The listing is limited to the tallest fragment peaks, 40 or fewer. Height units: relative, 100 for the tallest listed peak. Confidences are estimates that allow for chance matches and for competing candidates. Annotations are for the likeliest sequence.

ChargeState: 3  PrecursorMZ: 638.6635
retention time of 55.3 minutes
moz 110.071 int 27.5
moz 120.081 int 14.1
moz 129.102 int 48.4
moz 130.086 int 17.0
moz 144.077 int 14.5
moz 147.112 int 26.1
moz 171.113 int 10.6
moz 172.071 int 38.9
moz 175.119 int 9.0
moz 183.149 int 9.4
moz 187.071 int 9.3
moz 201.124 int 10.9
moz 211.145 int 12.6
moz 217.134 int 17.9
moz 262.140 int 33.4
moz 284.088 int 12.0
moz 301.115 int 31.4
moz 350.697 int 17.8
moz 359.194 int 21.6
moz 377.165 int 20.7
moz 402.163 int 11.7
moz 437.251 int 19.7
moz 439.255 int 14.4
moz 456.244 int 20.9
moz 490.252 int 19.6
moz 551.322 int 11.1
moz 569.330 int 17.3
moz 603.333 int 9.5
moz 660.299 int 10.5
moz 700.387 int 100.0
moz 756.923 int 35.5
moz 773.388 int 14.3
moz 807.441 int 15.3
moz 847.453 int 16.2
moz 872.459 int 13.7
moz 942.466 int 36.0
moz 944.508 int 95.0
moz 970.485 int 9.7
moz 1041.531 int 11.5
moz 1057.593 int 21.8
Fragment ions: 147.11: y1 +K, 262.14: y2 +D, 377.17: y3 +D, 490.25: y4 +I, 603.33: y5 +I, 700.39: y6 +P, 350.70: y6²⁺, 847.45: y7 +F, 944.51: y8 +P, 1057.59: y9 +L, 756.92: y13²⁺, 807.44: y14²⁺ +T, 172.07: b2 +NG, 301.12: b3 +E, 402.16: b4 +T, 970.49: b9, 129.10: y1-H2O, 130.09: y1-NH3, 284.09: b3-NH3, 144.08: a2, 183.15: internal LP-CO, 187.07: internal GE, 211.15: internal LP, 359.19: internal TEK, 439.26: internal PIID, 456.24: internal PTEK, 569.33: internal PTEKL, 120.08: immonium F
Sequence: NGETPTEKLPFPIIDDK
Confidence: high, 99%
Not ruled out: none found
Chemical formula: C86H136N20O29
Explained intensity: 79%
Taxon: Mus musculus
Termini: one end was not made by the enzyme
Residues the ladder does not order: N1-G2, P5-K8

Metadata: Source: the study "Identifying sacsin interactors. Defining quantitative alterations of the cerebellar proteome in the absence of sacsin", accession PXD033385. The study covers Homo sapiens and Mus musculus. Sample details: strain: C57BL/6; material: cerebellum; genotype: Sacs knockout; extract: whole tissue lysate (8 M urea); method: Orbitrap Exploris 480. Proteolysis: trypsin. The fragmentation method was HCD.